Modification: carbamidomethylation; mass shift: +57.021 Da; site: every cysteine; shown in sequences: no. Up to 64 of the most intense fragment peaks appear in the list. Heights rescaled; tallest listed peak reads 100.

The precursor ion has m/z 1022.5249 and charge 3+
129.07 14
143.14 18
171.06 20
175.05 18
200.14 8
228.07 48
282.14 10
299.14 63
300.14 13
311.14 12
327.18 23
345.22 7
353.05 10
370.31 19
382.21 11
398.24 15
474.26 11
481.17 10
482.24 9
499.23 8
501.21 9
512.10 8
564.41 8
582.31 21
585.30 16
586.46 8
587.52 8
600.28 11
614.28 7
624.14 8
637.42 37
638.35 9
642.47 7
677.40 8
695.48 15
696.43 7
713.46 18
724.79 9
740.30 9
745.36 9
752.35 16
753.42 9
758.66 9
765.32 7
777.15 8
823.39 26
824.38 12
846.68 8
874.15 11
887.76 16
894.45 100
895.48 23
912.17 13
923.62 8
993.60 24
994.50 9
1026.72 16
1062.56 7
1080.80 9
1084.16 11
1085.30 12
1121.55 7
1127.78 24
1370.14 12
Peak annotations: a2 143.14; b2 171.06; y1 175.05; a3 200.14; b3 228.07; b4 327.18; y3 345.22; b5 398.24; y4 474.26; b6 499.23; b7-H2O 582.31; b7 600.28; y5 637.42; y5 M+1 638.35; b8-H2O 695.48; b8-H2O M+1 696.43; b8 713.46; y6 752.35; y6 M+1 753.42; y7 823.39; y7 M+1 824.38; y8 894.45; y8 M+1 895.48; y16^2+ 912.17; y9 993.60; y9 M+1 994.50; y18^2+ 1026.72; y19^2+ 1084.16; y10 1121.55; y20^2+ 1127.78; y25^2+ 1370.14
Best hit: AVGVATTLVSDTQRDPYVAQVAADYEAVR, 99%
Modified residues: none | Calculated mass: 3064.5465 Da | Intensity explained: 61% | Backbone bonds with an ion: 20 of 28 | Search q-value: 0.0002 | Order not fixed by the main ion series: A1-V2, T12-Q13, R14-A19, A27-V28

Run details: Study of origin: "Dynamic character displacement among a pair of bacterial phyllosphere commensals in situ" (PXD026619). Organisms in this study: Rhizobium sp. Leaf68 and Sphingomonas sp. Leaf257. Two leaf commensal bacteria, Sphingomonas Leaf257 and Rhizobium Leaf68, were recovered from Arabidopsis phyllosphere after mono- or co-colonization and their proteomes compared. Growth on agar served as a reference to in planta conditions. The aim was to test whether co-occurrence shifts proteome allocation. Cleavage enzyme: trypsin. Acquired on Orbitrap Fusion with HCD. Fragments were measured at unit resolution, so match them within 0.5 m/z.